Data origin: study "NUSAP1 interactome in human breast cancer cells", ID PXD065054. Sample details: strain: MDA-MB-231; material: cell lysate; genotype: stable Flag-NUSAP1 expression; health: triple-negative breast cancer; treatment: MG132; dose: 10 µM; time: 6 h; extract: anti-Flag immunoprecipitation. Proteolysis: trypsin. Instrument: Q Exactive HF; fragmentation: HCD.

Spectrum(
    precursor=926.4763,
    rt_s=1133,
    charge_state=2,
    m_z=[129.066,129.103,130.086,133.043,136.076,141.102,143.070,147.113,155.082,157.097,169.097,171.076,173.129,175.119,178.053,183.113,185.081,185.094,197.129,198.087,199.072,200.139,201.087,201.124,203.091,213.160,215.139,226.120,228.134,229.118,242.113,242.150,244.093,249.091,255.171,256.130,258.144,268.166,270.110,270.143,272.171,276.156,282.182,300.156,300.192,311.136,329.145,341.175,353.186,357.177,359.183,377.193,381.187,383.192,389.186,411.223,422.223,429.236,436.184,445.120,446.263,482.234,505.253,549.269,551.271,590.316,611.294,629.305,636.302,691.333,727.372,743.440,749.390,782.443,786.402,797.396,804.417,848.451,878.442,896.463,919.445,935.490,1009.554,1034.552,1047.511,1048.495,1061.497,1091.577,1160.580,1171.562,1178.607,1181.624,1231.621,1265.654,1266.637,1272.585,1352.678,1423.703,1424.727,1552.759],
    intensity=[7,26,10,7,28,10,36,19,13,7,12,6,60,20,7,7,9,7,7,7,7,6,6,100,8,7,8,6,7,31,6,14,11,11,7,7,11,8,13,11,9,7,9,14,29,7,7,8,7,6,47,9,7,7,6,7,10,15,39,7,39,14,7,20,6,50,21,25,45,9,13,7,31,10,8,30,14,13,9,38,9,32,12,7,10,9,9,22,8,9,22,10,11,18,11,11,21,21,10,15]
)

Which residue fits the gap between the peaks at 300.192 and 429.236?
That is a gap of 129.044, so it matches glutamate (E) (residue mass 129.043).

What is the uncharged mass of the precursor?
Evaluating 2 × (m/z − 1.00728) gives 1850.938 Da.

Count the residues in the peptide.
18 amino acid residues.

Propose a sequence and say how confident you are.
1. SLVEASSSGVSVLSLC[Carbamidomethyl]EK	99%

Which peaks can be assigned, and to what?
y1-H2O: 129.103
y1-NH3: 130.086
imm. C(cam): 133.043
y1: 147.113
a2: 173.129
b2-H2O: 183.113
b2: 201.124
y2-H2O: 258.144
y2: 276.156
b3-H2O: 282.182
int VEA: 300.156
b3: 300.192
b4-H2O: 411.223
b4: 429.236
y3: 436.184
y4: 549.269
y5: 636.302
y6: 749.390
y7: 848.451
y8: 935.490
y9: 1034.552
y10: 1091.577
y11-H2O: 1160.580
y11: 1178.607
y12: 1265.654
y13: 1352.678
y14: 1423.703
y15: 1552.759

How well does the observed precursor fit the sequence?
Against the calculated m/z of 926.4720, the error is +4.6 ppm.

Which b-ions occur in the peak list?
b2, b3 and b4.

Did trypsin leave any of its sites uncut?
None present.

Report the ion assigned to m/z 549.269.
m/z 549.269 is labelled y4, which refers to the last 4 residues (LCEK), charge 1+.